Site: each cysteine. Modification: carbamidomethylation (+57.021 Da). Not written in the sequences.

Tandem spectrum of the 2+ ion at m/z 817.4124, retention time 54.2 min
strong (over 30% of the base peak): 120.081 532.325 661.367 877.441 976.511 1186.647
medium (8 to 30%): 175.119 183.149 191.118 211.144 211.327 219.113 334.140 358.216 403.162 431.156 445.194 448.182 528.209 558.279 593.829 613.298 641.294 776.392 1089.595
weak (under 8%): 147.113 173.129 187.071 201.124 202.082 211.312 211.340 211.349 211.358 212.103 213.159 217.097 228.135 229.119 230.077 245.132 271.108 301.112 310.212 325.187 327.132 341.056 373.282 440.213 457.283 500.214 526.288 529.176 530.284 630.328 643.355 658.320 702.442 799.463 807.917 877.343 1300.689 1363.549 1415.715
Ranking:
- FADNPLVTDEPFIR 99%
Chemical formula: C75H112N18O23; Calculated mass: 1632.8148 Da; Precursor error: -2.8 ppm; Backbone bonds with an ion: 10 of 13; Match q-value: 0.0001; Residues whose order the peaks leave open: F1-A2, P11-I13
Fragment ions: 175.119 is y1+, 532.325 is y4+, 661.367 is y5+, 776.392 is y6+, 877.441 is y7+, 976.511 is y8+, 1089.595 is y9+, 1186.647 is y10+, 593.829 is y10++, 1300.689 is y11+, 1415.715 is y12+, 219.113 is b2+, 334.140 is b3+, 448.182 is b4+, 658.320 is b6+, 643.355 is y5-H2O+, 431.156 is b4-NH3+, 528.209 is b5-NH3+, 641.294 is b6-NH3+, 191.118 is a2+, 630.328 is a6+, 173.129 is internal VT-CO, 183.149 is internal PL-CO, 187.071 is internal AD, 201.124 is internal VT, 202.082 is internal DN-CO, 211.144 is internal PL, 212.103 is internal NP, 213.159 is internal LV, 230.077 is internal DN, 301.112 is internal ADN, 310.212 is internal PLV, 325.187 is internal NPL, 327.132 is internal DNP, 440.213 is internal DNPL, 445.194 is internal VTDE, 526.288 is internal PLVTD, 120.081 is immonium F

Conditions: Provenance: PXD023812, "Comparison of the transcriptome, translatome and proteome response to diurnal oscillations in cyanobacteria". Organism: Synechocystis sp. PCC 6803 substr. GT-I. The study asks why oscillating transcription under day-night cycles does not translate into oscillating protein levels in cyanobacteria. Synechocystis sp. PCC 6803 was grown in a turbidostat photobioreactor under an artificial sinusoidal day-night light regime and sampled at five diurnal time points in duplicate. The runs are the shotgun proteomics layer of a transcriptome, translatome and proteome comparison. Recorded for this sample: strain: PCC 6803 substrain GT-I; material: cells; medium: BG-11; setting: turbidostat photobioreactor, artificial day-night light regime, 7% CO2. The proteins were cleaved with trypsin. Peptides were fragmented with HCD and the spectra were recorded on Q Exactive HF.